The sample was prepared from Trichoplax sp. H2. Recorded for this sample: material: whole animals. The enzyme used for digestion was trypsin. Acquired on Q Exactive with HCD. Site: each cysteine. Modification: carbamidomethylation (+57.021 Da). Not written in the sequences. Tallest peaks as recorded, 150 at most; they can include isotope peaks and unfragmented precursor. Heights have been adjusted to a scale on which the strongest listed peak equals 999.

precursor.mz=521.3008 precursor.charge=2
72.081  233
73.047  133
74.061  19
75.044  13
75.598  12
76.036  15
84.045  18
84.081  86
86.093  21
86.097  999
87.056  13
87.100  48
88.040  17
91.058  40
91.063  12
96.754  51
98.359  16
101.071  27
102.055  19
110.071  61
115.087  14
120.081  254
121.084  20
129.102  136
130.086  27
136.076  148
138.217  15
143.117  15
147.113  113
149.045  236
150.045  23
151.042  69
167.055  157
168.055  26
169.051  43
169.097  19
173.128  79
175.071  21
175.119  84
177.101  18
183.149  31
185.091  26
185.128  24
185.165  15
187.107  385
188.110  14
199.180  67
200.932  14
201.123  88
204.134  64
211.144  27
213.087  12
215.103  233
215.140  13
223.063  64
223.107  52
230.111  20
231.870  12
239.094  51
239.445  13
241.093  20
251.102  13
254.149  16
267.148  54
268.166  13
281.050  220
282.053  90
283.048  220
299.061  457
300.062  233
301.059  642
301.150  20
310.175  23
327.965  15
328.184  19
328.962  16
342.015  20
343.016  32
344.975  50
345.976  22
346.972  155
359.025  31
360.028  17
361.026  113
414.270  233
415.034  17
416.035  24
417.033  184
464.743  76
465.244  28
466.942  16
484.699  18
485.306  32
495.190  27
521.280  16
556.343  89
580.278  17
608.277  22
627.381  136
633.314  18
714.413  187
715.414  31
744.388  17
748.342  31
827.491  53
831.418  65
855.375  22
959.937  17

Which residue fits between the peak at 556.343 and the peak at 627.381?
Measured gap 71.038 versus residue mass 71.037: a match to alanine (A).

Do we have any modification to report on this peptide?
No.

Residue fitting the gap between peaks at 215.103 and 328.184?
The step is 113.081; leucine or isoleucine (L/I) has residue mass 113.084 and matches it.

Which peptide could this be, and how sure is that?
DVISAAAPLGK
Estimated probability: 0.99

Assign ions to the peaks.
  147.113 y1 +K
  204.134 y2 +G
  414.270 y4 +PL
  485.306 y5 +A
  556.343 y6 +A
  627.381 y7 +A
  714.413 y8 +S
  827.491 y9 +I
  215.103 b2 +DV
  328.184 b3 +I
  129.102 y1-H2O
  130.086 y1-NH3
  310.175 b3-H2O
  88.040 a1
  187.107 a2
  230.111 int. SAA
  268.166 int. PLG
  301.150 int. SAAA
  72.081 imm V
  84.081 imm K-NH3
  86.097 imm L/I
  87.100 imm L/I 13C
  188.110 a2 13C
  715.414 y8 13C

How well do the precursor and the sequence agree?
The calculated m/z is 521.3006, so the error is +0.4 ppm.

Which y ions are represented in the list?
y1, y2, y4, y5, y6, y7, y8 and y9.